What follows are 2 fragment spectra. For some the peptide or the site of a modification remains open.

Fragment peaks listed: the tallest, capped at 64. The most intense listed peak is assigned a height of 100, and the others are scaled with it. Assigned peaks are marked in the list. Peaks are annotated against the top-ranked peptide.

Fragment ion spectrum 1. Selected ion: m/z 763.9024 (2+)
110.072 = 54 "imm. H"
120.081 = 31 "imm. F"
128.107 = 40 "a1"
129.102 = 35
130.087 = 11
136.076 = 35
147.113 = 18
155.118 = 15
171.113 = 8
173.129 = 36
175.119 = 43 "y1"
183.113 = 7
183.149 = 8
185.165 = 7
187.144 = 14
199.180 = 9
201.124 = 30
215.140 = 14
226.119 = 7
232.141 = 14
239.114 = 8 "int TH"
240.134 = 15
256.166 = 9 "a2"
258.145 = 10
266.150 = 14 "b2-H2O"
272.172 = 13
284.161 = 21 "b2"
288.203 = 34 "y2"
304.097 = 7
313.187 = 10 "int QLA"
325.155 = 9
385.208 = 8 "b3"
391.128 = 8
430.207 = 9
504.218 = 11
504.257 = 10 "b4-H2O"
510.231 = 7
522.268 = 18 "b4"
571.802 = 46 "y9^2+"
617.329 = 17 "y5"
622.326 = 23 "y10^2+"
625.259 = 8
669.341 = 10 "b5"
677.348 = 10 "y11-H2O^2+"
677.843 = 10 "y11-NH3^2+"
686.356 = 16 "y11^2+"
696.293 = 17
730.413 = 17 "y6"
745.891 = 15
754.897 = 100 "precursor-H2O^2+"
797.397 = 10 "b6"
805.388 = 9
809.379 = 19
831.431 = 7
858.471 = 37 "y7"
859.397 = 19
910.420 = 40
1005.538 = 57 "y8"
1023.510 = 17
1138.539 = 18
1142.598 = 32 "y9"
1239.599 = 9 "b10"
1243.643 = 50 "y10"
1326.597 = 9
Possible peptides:
1. (+42.01)-IQTHFQLAEELR (0.75)
2. something unlisted (0.25)

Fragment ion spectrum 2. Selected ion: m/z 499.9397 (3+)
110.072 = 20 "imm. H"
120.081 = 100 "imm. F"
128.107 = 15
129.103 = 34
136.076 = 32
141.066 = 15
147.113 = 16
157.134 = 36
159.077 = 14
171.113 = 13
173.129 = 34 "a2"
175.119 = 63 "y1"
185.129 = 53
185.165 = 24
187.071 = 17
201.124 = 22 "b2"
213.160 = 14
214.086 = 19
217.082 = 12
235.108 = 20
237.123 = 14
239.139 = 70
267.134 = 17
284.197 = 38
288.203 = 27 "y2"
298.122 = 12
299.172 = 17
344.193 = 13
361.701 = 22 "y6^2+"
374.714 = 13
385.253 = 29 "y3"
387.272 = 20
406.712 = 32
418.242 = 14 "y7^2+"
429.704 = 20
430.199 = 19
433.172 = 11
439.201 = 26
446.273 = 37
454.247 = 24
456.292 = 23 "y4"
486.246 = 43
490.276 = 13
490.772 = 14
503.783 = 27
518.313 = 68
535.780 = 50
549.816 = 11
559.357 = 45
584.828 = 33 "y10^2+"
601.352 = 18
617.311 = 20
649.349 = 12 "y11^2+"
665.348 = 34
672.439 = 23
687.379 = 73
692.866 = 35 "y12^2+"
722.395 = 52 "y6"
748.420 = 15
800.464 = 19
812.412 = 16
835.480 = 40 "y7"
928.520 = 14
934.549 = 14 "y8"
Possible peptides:
1. LSESFVIHQ(+0.98)APIR (0.98)
Precursor error: -1.0 ppm; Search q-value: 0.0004; Source protein: UDP-glucose:glycoprotein glucosyltransferase (Uggt, Q09332)

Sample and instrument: Derived from Drosophila melanogaster. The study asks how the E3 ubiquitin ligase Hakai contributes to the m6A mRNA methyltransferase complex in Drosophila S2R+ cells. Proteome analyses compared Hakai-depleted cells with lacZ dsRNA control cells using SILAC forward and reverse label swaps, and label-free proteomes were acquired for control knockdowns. The proteins were cleaved with trypsin. The instrument was Q Exactive Plus, and the fragmentation method was HCD.